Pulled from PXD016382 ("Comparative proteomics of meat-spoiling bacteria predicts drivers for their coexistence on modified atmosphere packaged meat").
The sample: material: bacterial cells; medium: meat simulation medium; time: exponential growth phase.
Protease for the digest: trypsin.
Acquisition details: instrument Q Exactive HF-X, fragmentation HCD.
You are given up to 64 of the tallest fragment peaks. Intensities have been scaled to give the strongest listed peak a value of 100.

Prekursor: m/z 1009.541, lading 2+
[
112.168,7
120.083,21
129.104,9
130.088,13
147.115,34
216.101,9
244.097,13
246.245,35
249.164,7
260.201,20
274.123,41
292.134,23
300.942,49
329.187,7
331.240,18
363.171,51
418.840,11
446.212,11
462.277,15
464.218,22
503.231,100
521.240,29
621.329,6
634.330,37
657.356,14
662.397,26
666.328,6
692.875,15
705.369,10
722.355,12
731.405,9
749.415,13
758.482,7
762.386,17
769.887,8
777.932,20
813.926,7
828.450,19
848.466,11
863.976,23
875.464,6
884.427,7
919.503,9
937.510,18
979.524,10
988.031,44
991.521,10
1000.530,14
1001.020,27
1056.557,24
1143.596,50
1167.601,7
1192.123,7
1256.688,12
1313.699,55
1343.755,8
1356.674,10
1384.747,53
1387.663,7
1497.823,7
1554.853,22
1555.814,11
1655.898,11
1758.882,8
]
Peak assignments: 147.115 is y1, 260.201 is y2, 331.240 is y3, 462.277 is y4, 662.397 is y6, 848.466 is y8, 919.503 is y9, 1056.557 is y10, 1143.596 is y11, 1256.688 is y12, 1313.699 is y13, 657.356 is y13 2+, 1384.747 is y14, 692.875 is y14 2+, 1497.823 is y15, 749.415 is y15 2+, 1554.853 is y16, 777.932 is y16 2+, 1655.898 is y17, 828.450 is y17 2+, 863.976 is y18 2+, 937.510 is y19 2+, 292.134 is b2, 363.171 is b3, 464.218 is b4, 521.240 is b5, 634.330 is b6, 705.369 is b7, 762.386 is b8, 875.464 is b9, 621.329 is b13 2+, 1356.674 is b14, 722.355 is b15 2+, 1758.882 is b18, 129.104 is y1-H2O, 130.088 is y1-NH3, 274.123 is b2-H2O, 446.212 is b4-H2O, 503.231 is b5-H2O, 769.887 is b16-H2O 2+, 1000.530 is precursor-H2O 2+, 1001.020 is precursor-NH3 2+, 329.187 is internal AGIS, 120.083 is imm. F
Top hit: [+43.0058]-TFATGIAGISHAADSLMAIK (90%)
Explained intensity: 78%
Backbone bonds with an ion: 19 of 19
Residues the ladder does not order: none